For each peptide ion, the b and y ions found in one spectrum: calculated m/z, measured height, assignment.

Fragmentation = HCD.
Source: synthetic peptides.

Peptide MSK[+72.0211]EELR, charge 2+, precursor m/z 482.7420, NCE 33
- 175.12 | 143 y1+
- 219.08 | 69 b2+
- 288.20 | 228 y2+
- 373.71 | 95 y5++
- 417.22 | 46 y6++
- 417.25 | 140 y3+
- 419.20 | 20 b3+
- 546.29 | 503 y4+
- 548.24 | 7 b4+
- 746.40 | 447 y5+
- 833.44 | 1000 y6+

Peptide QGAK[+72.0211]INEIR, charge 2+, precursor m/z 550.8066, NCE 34
- 175.12 | 267 y1+
- 186.09 | 70 b2+
- 257.12 | 307 b3+
- 288.20 | 533 y2+
- 417.25 | 128 y3+
- 422.75 | 61 y6++
- 457.24 | 29 b4+
- 458.27 | 14 y7++
- 486.78 | 2 y8++
- 531.29 | 968 y4+
- 570.32 | 7 b5+
- 644.37 | 1000 y5+
- 684.37 | 2 b6+
- 813.41 | 5 b7+
- 844.49 | 301 y6+
- 915.53 | 245 y7+
- 926.49 | 8 b8+
- 972.55 | 226 y8+

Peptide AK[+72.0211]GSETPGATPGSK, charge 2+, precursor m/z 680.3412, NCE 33
- 147.11 | 203 y1+
- 234.14 | 252 y2+
- 272.16 | 467 b2+
- 291.17 | 48 y3+
- 329.18 | 250 b3+
- 388.22 | 1000 y4+
- 489.27 | 159 y5+
- 617.33 | 125 y7+
- 646.30 | 75 b6+
- 714.38 | 776 y8+
- 815.43 | 199 y9+
- 944.47 | 111 y10+
- 1031.50 | 167 y11+
- 1088.52 | 678 y12+

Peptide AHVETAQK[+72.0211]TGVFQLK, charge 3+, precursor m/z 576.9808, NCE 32
- 105.06 | 22 b2++
- 147.11 | 1000 y1+
- 209.10 | 488 b2+
- 219.11 | 70 b4++
- 260.20 | 176 y2+
- 305.15 | 50 b6++
- 308.17 | 243 b3+
- 369.18 | 35 b7++
- 388.26 | 68 y3+
- 396.73 | 11 y7++
- 437.21 | 182 b4+
- 469.24 | 214 b8++
- 519.76 | 41 b9++
- 535.32 | 333 y4+
- 538.26 | 247 b5+
- 560.82 | 9 y9++
- 597.81 | 78 b11++
- 609.30 | 292 b6+
- 634.39 | 152 y5+
- 691.41 | 450 y6+
- 737.36 | 461 b7+
- 791.91 | 17 b14++
- 792.46 | 596 y7+
- 992.58 | 186 y8+
- 1095.54 | 21 b10+
- 1292.72 | 14 y11+

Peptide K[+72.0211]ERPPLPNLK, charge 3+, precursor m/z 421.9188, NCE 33
- 147.11 | 824 y1+
- 236.15 | 109 y4++
- 243.64 | 299 b3++
- 260.20 | 271 y2+
- 292.16 | 619 b4++
- 340.69 | 104 b5++
- 374.24 | 213 y3+
- 397.23 | 91 b6++
- 467.80 | 99 y8++
- 471.29 | 1000 y4+
- 486.27 | 950 b3+
- 532.32 | 97 y9++
- 583.32 | 317 b4+
- 584.38 | 51 y5+
- 681.43 | 77 y6+
- 778.48 | 56 y7+
- 793.46 | 319 b6+

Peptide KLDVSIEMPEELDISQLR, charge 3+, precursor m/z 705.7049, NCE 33
- 175.12 | 332 y1+
- 288.20 | 136 y2+
- 357.21 | 48 b3+
- 416.26 | 156 y3+
- 456.28 | 59 b4+
- 503.29 | 640 y4+
- 543.31 | 74 b5+
- 600.32 | 151 y10++
- 616.38 | 554 y5+
- 656.40 | 132 b6+
- 731.40 | 1000 y6+
- 785.44 | 378 b7+
- 844.49 | 441 y7+
- 916.48 | 552 b8+
- 973.53 | 431 y8+
- 1102.57 | 230 y9+
- 1142.58 | 115 b10+
- 1199.63 | 423 y10+
- 1271.62 | 136 b11+

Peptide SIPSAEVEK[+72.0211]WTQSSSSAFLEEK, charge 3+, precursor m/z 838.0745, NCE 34
- 147.11 | 39 y1+
- 201.12 | 77 b2+
- 298.18 | 89 b3+
- 385.21 | 38 b4+
- 456.25 | 65 b5+
- 585.29 | 104 b6+
- 684.36 | 197 b7+
- 823.42 | 1000 y7+
- 997.48 | 39 y9+
- 1054.51 | 54 b19++
- 1084.52 | 99 y10+
- 1199.59 | 65 b10+
- 1212.57 | 25 y11+
- 1313.62 | 22 y12+
- 1689.80 | 20 b15+

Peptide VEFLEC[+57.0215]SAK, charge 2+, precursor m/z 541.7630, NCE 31
- 147.11 | 226 y1+
- 218.15 | 90 y2+
- 229.12 | 683 b2+
- 376.19 | 156 b3+
- 427.71 | 120 y7++
- 465.21 | 120 y4+
- 492.23 | 59 y8++
- 594.26 | 293 y5+
- 707.34 | 360 y6+
- 854.41 | 1000 y7+
- 983.45 | 289 y8+

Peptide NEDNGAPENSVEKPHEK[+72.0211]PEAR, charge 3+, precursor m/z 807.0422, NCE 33
- 175.12 | 148 y1+
- 244.09 | 143 b2+
- 246.16 | 108 y2+
- 359.12 | 58 b3+
- 472.25 | 117 y4+
- 518.26 | 55 y8++
- 530.18 | 38 b5+
- 582.31 | 59 y9++
- 601.22 | 26 b6+
- 646.83 | 26 y10++
- 672.37 | 103 y5+
- 696.37 | 40 y11++
- 739.88 | 29 y12++
- 796.90 | 107 y13++
- 801.41 | 59 y6+
- 861.43 | 46 y14++
- 909.95 | 1000 y15++
- 938.47 | 35 y7+
- 945.47 | 78 y16++
- 973.98 | 134 y17++
- 1031.00 | 71 y18++
- 1035.52 | 534 y8+
- 1088.52 | 122 y19++
- 1163.62 | 99 y9+
- 1292.66 | 95 y10+
- 1391.73 | 29 y11+
- 1478.76 | 18 y12+